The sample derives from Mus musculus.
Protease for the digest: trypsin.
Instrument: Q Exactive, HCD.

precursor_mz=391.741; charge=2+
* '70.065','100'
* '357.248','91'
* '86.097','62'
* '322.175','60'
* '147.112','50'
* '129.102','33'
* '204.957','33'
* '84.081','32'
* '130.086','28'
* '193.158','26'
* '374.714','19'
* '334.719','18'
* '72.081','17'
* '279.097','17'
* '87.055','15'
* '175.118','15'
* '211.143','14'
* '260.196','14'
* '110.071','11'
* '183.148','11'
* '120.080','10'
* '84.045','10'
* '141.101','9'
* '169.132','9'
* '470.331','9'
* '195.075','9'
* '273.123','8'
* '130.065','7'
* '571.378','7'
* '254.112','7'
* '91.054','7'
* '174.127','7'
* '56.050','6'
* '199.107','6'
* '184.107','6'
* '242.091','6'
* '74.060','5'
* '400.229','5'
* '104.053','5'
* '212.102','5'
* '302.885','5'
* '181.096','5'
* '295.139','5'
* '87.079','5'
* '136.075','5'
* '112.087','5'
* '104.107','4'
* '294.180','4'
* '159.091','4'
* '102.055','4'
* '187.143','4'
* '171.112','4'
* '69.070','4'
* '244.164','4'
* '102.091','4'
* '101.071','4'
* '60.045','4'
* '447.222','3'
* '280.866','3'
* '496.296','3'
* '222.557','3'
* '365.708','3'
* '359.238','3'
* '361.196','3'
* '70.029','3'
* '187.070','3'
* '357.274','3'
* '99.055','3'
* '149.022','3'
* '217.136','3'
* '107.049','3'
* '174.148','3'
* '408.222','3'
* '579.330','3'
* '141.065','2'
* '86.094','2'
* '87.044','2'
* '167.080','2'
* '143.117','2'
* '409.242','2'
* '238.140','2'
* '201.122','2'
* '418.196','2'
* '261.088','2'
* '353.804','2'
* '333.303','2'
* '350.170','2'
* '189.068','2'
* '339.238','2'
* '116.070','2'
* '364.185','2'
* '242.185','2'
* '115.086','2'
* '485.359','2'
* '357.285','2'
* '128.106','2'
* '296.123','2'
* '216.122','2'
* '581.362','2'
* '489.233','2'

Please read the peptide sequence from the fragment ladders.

The 2+ precursor at m/z 391.741 corresponds to a neutral mass of 781.467 Da.

y series read C-terminus first; origin at water plus a proton (19.018):
y1 147.112: +128.094 = K
y2 260.196: +113.084 = L/I
y3 357.248: +97.052 = P
y4 470.331: +113.083 = L/I
y5 571.378: +101.047 = T
Intact peptide (MH+) less the final y ion: 211.10 = maybe N + P; order not shown

Result: <211.10>TLPLK, incomplete where a mass is shown. L = Leu or Ile.

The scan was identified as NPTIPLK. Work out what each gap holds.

Gap 211.10 -> NP (211.096)
The peptide's calculated mass is 781.470 Da.

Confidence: confident, 99%
Fragment ions: y1 +K at 147.11, y2 +L at 260.20, y3 +P at 357.25, y4 +I at 470.33, y5 +T at 571.38, y6(2+) +P at 334.72, b2 +NP at 212.10, y1-18 at 129.10, y1-17 at 130.09, y2-18 at 242.19, y3-18 at 339.24, b2-17 at 195.08, b3-18 at 295.14, b3-17 at 296.12, b4-18 at 408.22, a1 at 87.06, a2 at 184.11, PT-28 internal at 171.11, PT-18 internal at 181.10, IP-28 internal at 183.15, PT internal at 199.11, IP internal at 211.14, PTIP internal at 409.24, immonium P at 70.07, immonium T at 74.06, immonium K-17 at 84.08, immonium L/I at 86.10